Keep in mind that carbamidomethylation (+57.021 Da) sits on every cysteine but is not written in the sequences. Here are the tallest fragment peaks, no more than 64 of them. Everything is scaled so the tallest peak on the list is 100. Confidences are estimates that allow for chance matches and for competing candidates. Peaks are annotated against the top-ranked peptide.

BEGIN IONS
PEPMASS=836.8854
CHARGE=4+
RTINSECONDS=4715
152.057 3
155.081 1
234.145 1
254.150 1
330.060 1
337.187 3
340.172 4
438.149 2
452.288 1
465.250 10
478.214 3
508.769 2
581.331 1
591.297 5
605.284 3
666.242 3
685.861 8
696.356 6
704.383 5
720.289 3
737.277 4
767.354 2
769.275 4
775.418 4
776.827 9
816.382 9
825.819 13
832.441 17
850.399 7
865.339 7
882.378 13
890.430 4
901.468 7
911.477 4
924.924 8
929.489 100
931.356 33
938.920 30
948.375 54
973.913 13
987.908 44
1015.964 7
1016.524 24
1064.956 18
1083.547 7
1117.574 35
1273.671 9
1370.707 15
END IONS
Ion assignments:
- 234.145: y2
- 478.214: y4
- 591.297: y5
- 704.383: y6
- 775.418: y7
- 832.441: y8
- 929.489: y9
- 465.250: y9++
- 1016.524: y10
- 508.769: y10++
- 1117.574: y11
- 1273.671: y13
- 1370.707: y14
- 685.861: y14++
- 438.149: b3
- 666.242: b5
- 737.277: b6
- 865.339: b7
- 769.275: b12++
- 825.819: b13++
- 931.356: b15++
- 987.908: b16++
- 1064.956: b18++
- 911.477: y9-H2O
- 340.172: b3-H3PO4
- 767.354: b7-H3PO4
- 948.375: b8-H3PO4
- 720.289: b12-H3PO4++
- 776.827: b13-H3PO4++
- 882.378: b15-H3PO4++
- 938.920: b16-H3PO4++
- 1015.964: b18-H3PO4++
- 155.081: internal PG
- 254.150: internal PGV
- 452.288: internal PGALI
- 581.331: internal PGALIE
- 605.284: internal PPCHL
Ranking:
1) RNS(ph)PMAQT(ph)PPCHLPNIPGVTSPGALIEDSK, almost certain, 99%
Modifications: phosphorylation on S3 and phosphorylation on T8 | Precursor error: -0.2 ppm | Cleavages seen: 19 of 29 | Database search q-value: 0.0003 | Source protein: Eukaryotic translation initiation factor 4E-binding protein 2 (Eif4ebp2, P70445) | Position in protein: 63-92 | Organism: Mus musculus | Precursor neutral mass: 3343.512 Da | Residues whose order the peaks leave open: R1-S3, P4-M5, T8-H12, P14-N15, E27-D28, S29-K30

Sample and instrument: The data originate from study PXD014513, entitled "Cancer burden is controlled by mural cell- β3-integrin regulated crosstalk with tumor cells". The sample is from Mus musculus. Sample details: extract: TiO2 phosphopeptide enrichment. The digestion used trypsin. MS/MS acquired on Q Exactive Plus.